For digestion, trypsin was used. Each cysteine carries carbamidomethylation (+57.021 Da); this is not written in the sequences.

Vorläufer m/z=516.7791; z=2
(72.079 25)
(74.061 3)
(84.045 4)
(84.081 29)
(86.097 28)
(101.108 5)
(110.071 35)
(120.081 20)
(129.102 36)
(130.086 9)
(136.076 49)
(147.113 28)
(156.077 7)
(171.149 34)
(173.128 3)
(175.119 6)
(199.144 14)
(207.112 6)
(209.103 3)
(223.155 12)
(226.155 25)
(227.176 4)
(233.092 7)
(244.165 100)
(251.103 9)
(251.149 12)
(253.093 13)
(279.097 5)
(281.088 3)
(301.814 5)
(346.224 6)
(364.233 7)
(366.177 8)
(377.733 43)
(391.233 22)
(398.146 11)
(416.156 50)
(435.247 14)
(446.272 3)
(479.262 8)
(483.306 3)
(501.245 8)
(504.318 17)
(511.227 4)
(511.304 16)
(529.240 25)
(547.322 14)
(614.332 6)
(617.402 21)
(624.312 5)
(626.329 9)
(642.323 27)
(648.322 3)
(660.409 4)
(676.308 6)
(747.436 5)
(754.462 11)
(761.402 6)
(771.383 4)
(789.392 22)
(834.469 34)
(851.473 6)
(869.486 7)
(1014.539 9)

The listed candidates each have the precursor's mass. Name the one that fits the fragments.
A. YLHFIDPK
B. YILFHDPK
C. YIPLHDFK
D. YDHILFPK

Candidate D.

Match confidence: very strong
Fragment assignments: y2 244.165, b3 416.156, imm(Y) 136.076, y6^2 377.733, y1-H2O 129.102, imm(H) 110.071, imm(K-NH3) 84.081, imm(L/I) 86.097, y1 147.113, b5 642.323, y2-H2O 226.155, b4 529.240, b6 789.392, y3 391.233, y5 617.402, imm(F) 120.081, y4 504.318, internal HILF 511.304, y7^2 435.247, internal DH 253.093, internal HI-CO 223.155, internal HI 251.149, b3-H2O 398.146, y6 754.462, y1-NH3 130.086, a2 251.103, a4 501.245, internal DHI 366.177, internal DHIL 479.262, internal HIL 364.233, y7 869.486, a5 614.332, a6 761.402, y7-H2O 851.473, imm(K) 101.108, b5-H2O 624.312, b2 279.097, b4-H2O 511.227, b6-H2O 771.383, internal IL 227.176